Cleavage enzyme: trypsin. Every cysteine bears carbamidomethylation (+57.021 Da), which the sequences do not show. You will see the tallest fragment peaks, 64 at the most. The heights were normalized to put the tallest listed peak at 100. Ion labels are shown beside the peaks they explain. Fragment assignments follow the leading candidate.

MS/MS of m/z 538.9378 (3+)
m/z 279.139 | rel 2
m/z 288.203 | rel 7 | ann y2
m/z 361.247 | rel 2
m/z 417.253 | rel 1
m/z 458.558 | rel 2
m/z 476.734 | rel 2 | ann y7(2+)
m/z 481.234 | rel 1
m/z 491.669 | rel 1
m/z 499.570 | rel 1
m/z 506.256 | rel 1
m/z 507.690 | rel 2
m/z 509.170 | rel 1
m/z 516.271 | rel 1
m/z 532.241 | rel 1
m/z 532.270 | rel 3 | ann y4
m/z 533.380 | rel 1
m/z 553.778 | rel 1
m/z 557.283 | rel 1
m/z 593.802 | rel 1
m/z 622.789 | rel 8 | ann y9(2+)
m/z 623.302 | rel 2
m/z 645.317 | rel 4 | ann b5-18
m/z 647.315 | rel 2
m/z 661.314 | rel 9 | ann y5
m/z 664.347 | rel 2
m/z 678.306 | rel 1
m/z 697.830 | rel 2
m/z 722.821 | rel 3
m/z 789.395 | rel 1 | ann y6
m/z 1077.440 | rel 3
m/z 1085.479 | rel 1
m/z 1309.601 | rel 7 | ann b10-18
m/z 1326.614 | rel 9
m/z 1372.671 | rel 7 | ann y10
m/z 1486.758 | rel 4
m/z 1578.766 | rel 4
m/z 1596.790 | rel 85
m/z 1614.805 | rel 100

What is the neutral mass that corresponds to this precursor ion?
The neutral mass is 1613.792 Da, from (m/z − 1.00728) × 3.

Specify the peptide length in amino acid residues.
Residue count: 12.

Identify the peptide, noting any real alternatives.
EIKYEYKEEDLR
Certainty: 0.99

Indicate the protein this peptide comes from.
Probable glutathione S-transferase (Q03666, Nicotiana tabacum), residues 28 to 39 (other genes whose proteins hold it: 2).

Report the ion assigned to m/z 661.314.
m/z 661.314: y5, the last 5 residues (EEDLR), charge 1+.

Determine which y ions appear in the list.
y2, y4, y5, y6, y7, y9 and y10.

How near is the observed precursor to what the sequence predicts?
The calculated value is m/z 538.9385, and the resulting error is -1.3 ppm.